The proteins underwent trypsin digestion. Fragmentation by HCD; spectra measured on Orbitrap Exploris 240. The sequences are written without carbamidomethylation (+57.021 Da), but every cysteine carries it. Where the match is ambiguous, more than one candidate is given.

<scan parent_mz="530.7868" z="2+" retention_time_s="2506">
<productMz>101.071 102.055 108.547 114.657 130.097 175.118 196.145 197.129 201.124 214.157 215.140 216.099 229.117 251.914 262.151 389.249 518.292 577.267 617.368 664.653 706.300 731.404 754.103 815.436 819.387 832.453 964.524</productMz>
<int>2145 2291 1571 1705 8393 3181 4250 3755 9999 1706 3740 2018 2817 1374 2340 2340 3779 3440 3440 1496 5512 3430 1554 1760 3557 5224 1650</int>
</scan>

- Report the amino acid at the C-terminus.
  Arginine, written R.

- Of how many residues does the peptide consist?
  9 amino acid residues.

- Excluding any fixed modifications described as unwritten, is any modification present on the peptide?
  No, there is none to report.

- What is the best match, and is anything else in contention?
    DLTNVEITR (99%)

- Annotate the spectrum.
  immonium E at 102.06; y1 at 175.12; int(LT-H2O) at 197.13; a2 at 201.12; int(LT) at 215.14; int(TN) at 216.10; b2 at 229.12; y3 at 389.25; y4 at 518.29; y5 at 617.37; y6 at 731.40; y7 at 832.45

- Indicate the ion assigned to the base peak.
  mz=201.124; ion=a2; description=the first 2 residues (DL), charge 1+, minus CO

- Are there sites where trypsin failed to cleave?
  None were missed.

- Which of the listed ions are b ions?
  b2.